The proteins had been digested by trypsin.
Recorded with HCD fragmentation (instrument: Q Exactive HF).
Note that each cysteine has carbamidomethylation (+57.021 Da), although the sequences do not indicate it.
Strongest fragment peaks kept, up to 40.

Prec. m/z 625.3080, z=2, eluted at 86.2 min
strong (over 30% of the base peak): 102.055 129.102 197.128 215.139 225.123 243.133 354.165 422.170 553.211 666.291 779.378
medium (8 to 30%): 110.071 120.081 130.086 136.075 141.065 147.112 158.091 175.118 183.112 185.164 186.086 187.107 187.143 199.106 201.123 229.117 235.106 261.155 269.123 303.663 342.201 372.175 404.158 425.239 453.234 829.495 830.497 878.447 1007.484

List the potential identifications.
- ELEVLLMCN[Deamidated]K [firm, 98%]

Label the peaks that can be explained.
mz,ion
102.06,a1+
129.10,y1-H2O+
130.09,y1-NH3+
147.11,y1+
201.12,EV-CO internal
215.14,a2+
225.12,b2-H2O+
229.12,EV internal
243.13,b2+
342.20,LEV internal
354.17,b3-H2O+
372.18,b3+
404.16,y3-H2O+
422.17,y3+
453.23,b4-H2O+
553.21,y4+
666.29,y5+
779.38,y6+
878.45,y7+
1007.48,y8+